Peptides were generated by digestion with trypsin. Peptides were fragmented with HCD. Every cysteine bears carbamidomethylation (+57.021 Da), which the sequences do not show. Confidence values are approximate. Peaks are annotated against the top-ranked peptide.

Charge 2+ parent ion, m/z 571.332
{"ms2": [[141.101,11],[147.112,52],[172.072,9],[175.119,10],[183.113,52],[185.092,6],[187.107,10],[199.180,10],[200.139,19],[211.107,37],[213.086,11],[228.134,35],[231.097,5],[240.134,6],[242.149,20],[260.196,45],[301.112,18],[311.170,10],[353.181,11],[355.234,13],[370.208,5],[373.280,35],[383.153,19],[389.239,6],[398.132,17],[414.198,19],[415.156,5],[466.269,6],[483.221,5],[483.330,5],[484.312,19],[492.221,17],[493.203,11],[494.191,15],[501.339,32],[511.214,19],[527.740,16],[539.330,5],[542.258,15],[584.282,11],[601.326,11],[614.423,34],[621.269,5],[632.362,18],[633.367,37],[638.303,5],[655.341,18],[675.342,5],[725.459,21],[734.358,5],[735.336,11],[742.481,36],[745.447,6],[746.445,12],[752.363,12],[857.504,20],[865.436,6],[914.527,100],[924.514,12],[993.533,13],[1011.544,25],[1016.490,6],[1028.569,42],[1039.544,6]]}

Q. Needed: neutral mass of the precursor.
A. In daltons, 1140.649, from (m/z − 1.00728) × 2.

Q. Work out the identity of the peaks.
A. 147.11 -> y1, 172.07 -> int NG, 200.14 -> a2, 211.11 -> b2-NH3, 228.13 -> b2, 242.15 -> int QL, 260.20 -> y2, 301.11 -> int GDQ, 355.23 -> int LQI, 370.21 -> int QLQ, 373.28 -> y3, 383.15 -> b4-NH3, 414.20 -> int GDQL, 415.16 -> int NGDQ, 483.33 -> y4-H2O, 484.31 -> y4-NH3, 501.34 -> y4, 511.21 -> b5-NH3, 614.42 -> y5, 725.46 -> y6-NH3, 742.48 -> y6, 857.50 -> y7, 865.44 -> b8-NH3, 914.53 -> y8, 1011.54 -> y9-NH3, 1028.57 -> y9

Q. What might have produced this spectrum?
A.
1) LNGDQLQILK - 0.99

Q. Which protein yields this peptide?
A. Uncharacterized protein (B9G79_12915, A0A1Z3NA96, Bdellovibrio bacteriovorus), residues 546 to 555.

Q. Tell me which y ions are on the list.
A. y1, y2, y3, y4, y5, y6, y7, y8 and y9.